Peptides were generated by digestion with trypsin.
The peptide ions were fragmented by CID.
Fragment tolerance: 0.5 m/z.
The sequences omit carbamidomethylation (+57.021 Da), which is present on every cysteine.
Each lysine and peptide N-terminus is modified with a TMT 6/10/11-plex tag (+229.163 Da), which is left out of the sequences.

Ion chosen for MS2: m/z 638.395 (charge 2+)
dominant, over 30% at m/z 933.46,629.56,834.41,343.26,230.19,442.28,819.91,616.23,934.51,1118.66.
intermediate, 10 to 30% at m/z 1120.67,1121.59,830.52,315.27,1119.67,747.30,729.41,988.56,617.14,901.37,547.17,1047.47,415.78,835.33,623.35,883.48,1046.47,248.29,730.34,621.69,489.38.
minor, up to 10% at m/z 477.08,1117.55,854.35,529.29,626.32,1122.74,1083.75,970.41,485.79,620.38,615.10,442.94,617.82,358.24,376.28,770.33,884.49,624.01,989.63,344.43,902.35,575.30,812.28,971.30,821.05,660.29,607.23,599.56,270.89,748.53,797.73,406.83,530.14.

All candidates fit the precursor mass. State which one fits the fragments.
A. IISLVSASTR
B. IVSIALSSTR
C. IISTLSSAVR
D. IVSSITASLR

Answer: D
b and y ions matched to peaks: 3 for A, 6 for B, 2 for C and 13 for D.

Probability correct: 0.99
Interpreted peaks: a1 at 315.27; b1 at 343.26; y3-NH3 at 358.24; b2 at 442.28; b3 at 529.29; y5 at 547.17; b4 at 616.23; b4 iso1 at 617.14; parent-H2O^2 at 629.56; y6 at 660.29; b5 at 729.41; y7 at 747.30; b6-H2O at 812.28; b6 at 830.52; y8 at 834.41; y8 iso1 at 835.33; b7-H2O at 883.48; b7-H2O iso1 at 884.49; b7 at 901.37; b7 iso1 at 902.35; y9 at 933.46; y9 iso1 at 934.51; b8-H2O at 970.41; b8-H2O iso1 at 971.30; b8 at 988.56; b8 iso1 at 989.63; b9-H2O at 1083.75